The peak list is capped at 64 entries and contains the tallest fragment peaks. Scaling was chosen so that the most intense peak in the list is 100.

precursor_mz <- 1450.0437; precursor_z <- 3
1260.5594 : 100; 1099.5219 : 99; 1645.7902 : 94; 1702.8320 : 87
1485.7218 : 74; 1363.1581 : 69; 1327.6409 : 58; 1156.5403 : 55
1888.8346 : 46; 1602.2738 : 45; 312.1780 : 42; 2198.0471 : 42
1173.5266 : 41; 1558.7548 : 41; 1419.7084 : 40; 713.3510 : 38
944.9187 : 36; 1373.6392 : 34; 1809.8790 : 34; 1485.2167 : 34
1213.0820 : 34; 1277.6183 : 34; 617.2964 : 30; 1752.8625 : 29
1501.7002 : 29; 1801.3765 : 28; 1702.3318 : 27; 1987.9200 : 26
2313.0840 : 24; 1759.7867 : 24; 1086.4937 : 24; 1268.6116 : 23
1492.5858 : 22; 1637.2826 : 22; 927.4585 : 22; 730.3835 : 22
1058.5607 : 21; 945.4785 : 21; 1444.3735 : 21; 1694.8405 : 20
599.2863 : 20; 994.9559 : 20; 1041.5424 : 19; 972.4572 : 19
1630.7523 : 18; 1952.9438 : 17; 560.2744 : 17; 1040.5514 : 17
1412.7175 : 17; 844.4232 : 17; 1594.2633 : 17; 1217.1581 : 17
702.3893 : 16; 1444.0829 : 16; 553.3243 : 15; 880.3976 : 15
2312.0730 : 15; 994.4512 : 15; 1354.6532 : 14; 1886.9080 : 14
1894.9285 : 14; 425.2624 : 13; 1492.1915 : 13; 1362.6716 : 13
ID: LLMSDGLNTLSSFMLATQLNPLVEEEQLSSNC(cam)VC(cam)QIHR - near certain
Chemical formula: C184H303N51O62S4
Precursor mass error: +2.0 ppm
Share of listed intensity explained: 92%
Bonds covered: 29 of 37
Organism: Homo sapiens
Order taken from the database: L1-D5, T17-Q18, P21-L22, C32-V33, H37-R38
Interpreted peaks:
1260.5594 : 100 [y10]; 1099.5219 : 99 [y18^2]; 1645.7902 : 94 [y28^2]; 1702.8320 : 87 [y29^2 M+1]
1485.7218 : 74 [y25^2 M+1]; 1363.1581 : 69 [y23^2]; 1327.6409 : 58 [y22^2]; 1156.5403 : 55 [y19^2]
1888.8346 : 46 [y15]; 1602.2738 : 45 [y27^2]; 312.1780 : 42 [y2]; 2198.0471 : 42 [y18]
1173.5266 : 41 [y9]; 1558.7548 : 41 [y26^2]; 1419.7084 : 40 [y24^2]; 713.3510 : 38 [y5]
944.9187 : 36 [y15^2]; 1373.6392 : 34 [y11]; 1809.8790 : 34 [y31^2]; 1485.2167 : 34 [y25^2]
1213.0820 : 34 [y20^2]; 1277.6183 : 34 [none]; 617.2964 : 30 [b6]; 1752.8625 : 29 [y30^2]
1501.7002 : 29 [y12]; 1801.3765 : 28 [y31-NH3^2]; 1702.3318 : 27 [y29^2]; 1987.9200 : 26 [y16]
2313.0840 : 24 [y19 M+1]; 1759.7867 : 24 [y14]; 1086.4937 : 24 [y8]; 1268.6116 : 23 [y21-NH3^2]
1492.5858 : 22 [none]; 1637.2826 : 22 [y28-NH3^2]; 927.4585 : 22 [b9-H2O]; 730.3835 : 22 [b7]
1058.5607 : 21 [b10]; 945.4785 : 21 [b9]; 1444.3735 : 21 [p-NH3^3]; 1694.8405 : 20 [b16]
599.2863 : 20 [b6-H2O]; 994.9559 : 20 [y16^2 M+1]; 1041.5424 : 19 [b10-NH3]; 972.4572 : 19 [y7]
1630.7523 : 18 [y13]; 1952.9438 : 17 [none]; 560.2744 : 17 [b5]; 1040.5514 : 17 [b10-H2O]
1412.7175 : 17 [none]; 844.4232 : 17 [b8]; 1594.2633 : 17 [none]; 1217.1581 : 17 [none]
702.3893 : 16 [a7]; 1444.0829 : 16 [none]; 553.3243 : 15 [y4]; 880.3976 : 15 [y14^2]
2312.0730 : 15 [y19]; 994.4512 : 15 [y16^2]; 1354.6532 : 14 [y23-NH3^2]; 1886.9080 : 14 [none]
1894.9285 : 14 [y33^2]; 425.2624 : 13 [y3]; 1492.1915 : 13 [none]; 1362.6716 : 13 [b13-NH3]

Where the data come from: The specimen is from Homo sapiens. Sample details: strain: HEK293T; material: cells; treatment: MAGED2 R446C bait; genotype: MAGED2 R446C. Proteins were cut into peptides with trypsin. Fragment ions were generated by HCD.